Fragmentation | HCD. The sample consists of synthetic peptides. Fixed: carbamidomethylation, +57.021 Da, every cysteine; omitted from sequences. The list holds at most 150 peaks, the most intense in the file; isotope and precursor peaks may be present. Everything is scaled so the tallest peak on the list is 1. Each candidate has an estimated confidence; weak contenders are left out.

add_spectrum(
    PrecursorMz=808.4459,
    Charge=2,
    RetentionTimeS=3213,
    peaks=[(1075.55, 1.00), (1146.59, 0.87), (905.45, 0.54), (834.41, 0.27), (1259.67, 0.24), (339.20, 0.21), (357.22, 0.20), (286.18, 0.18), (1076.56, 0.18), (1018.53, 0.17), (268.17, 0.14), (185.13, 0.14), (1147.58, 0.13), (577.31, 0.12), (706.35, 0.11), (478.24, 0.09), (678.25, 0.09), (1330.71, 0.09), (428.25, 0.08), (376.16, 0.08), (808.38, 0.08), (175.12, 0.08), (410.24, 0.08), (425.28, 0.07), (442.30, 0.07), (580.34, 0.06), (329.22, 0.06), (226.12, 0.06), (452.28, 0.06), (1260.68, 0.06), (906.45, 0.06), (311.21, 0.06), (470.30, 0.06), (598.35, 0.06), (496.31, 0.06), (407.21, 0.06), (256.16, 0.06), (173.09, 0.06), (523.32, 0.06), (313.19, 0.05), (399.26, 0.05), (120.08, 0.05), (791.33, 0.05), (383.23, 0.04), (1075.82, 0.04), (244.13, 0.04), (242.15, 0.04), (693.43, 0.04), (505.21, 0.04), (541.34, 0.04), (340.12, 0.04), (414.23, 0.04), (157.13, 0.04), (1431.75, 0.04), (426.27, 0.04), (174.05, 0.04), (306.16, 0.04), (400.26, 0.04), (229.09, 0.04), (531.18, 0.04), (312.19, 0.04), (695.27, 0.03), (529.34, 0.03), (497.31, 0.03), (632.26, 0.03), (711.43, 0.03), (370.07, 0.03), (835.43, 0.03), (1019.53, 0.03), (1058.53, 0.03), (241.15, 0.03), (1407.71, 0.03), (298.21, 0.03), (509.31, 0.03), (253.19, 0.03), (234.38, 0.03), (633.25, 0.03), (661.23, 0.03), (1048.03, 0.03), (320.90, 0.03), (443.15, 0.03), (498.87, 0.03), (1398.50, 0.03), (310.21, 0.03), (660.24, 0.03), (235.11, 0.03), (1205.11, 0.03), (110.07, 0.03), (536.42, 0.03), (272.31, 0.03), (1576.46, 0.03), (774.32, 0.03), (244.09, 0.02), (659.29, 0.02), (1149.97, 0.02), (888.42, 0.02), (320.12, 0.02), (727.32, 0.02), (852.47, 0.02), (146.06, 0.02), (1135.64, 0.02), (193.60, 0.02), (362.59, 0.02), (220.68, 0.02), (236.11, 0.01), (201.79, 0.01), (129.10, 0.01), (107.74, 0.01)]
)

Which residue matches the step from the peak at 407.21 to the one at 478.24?
For a gap of 71.03, the match is alanine (A), with residue mass 71.04.

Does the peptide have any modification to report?
No.

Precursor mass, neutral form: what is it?
Computed: 1614.877 Da. Method: (m/z − 1.00728) × 2.

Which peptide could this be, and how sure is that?
LATALAGLAQEVATMR - 0.99

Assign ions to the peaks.
175.12 -> y1 +R | 306.16 -> y2 +M | 407.21 -> y3 +T | 478.24 -> y4 +A | 577.31 -> y5 +V | 706.35 -> y6 +E | 834.41 -> y7 +Q | 905.45 -> y8 +A | 1018.53 -> y9 +L | 1075.55 -> y10 +G | 1146.59 -> y11 +A | 1259.67 -> y12 +L | 1330.71 -> y13 +A | 1431.75 -> y14 +T | 185.13 -> b2 +LA | 286.18 -> b3 +T | 357.22 -> b4 +A | 470.30 -> b5 +L | 541.34 -> b6 +A | 598.35 -> b7 +G | 711.43 -> b8 +L | 888.42 -> y8-17 | 1058.53 -> y10-17 | 268.17 -> b3-18 | 339.20 -> b4-18 | 452.28 -> b5-18 | 523.32 -> b6-18 | 580.34 -> b7-18 | 693.43 -> b8-18 | 157.13 -> a2 | 329.22 -> a4 | 442.30 -> a5 | 173.09 -> int(AT) | 226.12 -> int(ATA-18) | 242.15 -> int(LAG) | 244.13 -> int(ATA) | 256.16 -> int(ALA) | 313.19 -> int(LAQ) | 1019.53 -> y9 iso1 | 1076.56 -> y10 iso1 | 1260.68 -> y12 iso1

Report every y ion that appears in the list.
y1, y2, y3, y4, y5, y6, y7, y8, y9, y10, y11, y12, y13 and y14.